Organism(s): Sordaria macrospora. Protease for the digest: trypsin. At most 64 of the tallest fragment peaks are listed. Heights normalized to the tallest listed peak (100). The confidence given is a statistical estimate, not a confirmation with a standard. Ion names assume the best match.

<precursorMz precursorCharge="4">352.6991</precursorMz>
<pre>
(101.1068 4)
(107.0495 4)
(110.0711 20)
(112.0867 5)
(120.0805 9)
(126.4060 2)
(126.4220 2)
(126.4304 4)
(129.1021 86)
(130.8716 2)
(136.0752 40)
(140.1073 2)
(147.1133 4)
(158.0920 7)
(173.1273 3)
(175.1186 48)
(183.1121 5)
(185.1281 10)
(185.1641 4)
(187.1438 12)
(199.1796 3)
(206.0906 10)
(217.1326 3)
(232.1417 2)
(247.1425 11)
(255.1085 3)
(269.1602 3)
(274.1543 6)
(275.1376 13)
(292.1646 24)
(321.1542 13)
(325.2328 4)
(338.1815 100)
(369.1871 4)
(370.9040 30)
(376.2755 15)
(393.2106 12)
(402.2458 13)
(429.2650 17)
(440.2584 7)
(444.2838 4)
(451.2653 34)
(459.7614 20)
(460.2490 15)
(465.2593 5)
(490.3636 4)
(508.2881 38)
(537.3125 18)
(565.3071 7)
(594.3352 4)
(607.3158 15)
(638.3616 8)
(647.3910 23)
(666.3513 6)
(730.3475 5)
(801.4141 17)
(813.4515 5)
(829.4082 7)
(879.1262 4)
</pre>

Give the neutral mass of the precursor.
It comes to 1406.767 Da, via (m/z − 1.00728) × 4.

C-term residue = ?
Arginine [R].

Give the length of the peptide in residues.
A total of 11 residues.

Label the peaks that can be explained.
175.1186 = y1 +R, 338.1815 = y2 +Y, 451.2653 = y3 +L, 647.3910 = y5 +PV, 402.2458 = y6^2+ +R, 459.7614 = y7^2+ +D, 508.2881 = y8^2+ +P, 292.1646 = b2 +KY, 393.2106 = b3 +T, 158.0920 = y1-17, 321.1542 = y2-17, 274.1543 = b2-18, 275.1376 = b2-17, 101.1068 = a1, 369.1871 = int. PDR, 565.3071 = int. PDRPV, 112.0867 = immonium R-17, 136.0752 = immonium Y

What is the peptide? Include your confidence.
KYTPDRPVLYR [99%]